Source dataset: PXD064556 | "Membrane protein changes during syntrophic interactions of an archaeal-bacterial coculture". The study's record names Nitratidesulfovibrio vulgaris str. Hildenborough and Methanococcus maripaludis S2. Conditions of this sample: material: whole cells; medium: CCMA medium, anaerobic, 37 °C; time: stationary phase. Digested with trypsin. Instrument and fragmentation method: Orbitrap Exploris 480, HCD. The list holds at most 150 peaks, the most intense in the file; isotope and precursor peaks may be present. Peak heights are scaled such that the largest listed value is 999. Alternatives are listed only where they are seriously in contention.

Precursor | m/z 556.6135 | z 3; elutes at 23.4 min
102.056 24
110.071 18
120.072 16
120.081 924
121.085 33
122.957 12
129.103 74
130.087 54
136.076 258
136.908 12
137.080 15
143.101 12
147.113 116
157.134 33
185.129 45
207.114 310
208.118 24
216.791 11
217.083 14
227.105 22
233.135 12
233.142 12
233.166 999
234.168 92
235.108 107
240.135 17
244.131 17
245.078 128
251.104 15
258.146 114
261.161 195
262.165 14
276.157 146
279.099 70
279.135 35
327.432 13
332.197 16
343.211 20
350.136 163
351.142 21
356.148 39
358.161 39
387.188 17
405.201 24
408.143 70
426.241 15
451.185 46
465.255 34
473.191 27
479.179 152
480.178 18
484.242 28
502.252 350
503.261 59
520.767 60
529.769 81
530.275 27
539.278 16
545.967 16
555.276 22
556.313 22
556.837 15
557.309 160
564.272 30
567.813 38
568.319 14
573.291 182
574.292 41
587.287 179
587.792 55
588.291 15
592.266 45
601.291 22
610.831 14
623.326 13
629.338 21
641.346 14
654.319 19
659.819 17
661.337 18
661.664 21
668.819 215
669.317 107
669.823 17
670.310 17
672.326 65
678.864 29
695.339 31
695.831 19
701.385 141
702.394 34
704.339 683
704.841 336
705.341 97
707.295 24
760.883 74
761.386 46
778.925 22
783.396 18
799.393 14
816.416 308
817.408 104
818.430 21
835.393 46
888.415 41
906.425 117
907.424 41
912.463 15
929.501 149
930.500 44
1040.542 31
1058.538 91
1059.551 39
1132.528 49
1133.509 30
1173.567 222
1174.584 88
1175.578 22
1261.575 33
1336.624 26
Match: FIAYDEIDKAPEEK 99%
Theoretical neutral mass: 1666.8090 Da
Bonds covered: 13 of 13
Protein's organism: Nitratidesulfovibrio vulgaris
Peak identities:
147.11 y1
276.16 y2
405.20 y3
502.25 y4
573.29 y5
701.39 y6
816.42 y7
929.50 y8
465.26 y8^2+
1058.54 y9
529.77 y9^2+
1173.57 y10
587.29 y10^2+
1336.62 y11
668.82 y11^2+
704.34 y12^2+
760.88 y13^2+
261.16 b2
332.20 b3
129.10 y1-H2O
130.09 y1-NH3
258.15 y2-H2O
387.19 y3-H2O
484.24 y4-H2O
799.39 y7-NH3
912.46 y8-NH3
1040.54 y9-H2O
520.77 y9-H2O^2+
659.82 y11-H2O^2+
695.34 y12-H2O^2+
695.83 y12-NH3^2+
233.17 a2
157.13 int. IA-CO
185.13 int. IA
207.11 int. AY-CO
217.08 int. DE-CO
227.11 int. PE
235.11 int. AY
244.13 int. DK
245.08 int. DE
251.10 int. YD-CO
279.10 int. YD
350.14 int. AYD
356.15 int. PEE
358.16 int. DEI
408.14 int. YDE
473.19 int. DEID
479.18 int. AYDE
102.06 E immonium
120.08 F immonium
136.08 Y immonium
121.09 F immonium 13C
137.08 Y immonium 13C
208.12 int. AY-CO 13C
234.17 a2 13C
262.17 b2 13C
351.14 int. AYD 13C
480.18 int. AYDE 13C
530.28 y9^2+ 13C
574.29 y5 13C
587.79 y10^2+ 13C
588.29 y10^2+ 13C2
669.32 y11^2+ 13C
669.82 y11^2+ 13C2
702.39 y6 13C
704.84 y12^2+ 13C
705.34 y12^2+ 13C2
761.39 y13^2+ 13C
930.50 y8 13C
1059.55 y9 13C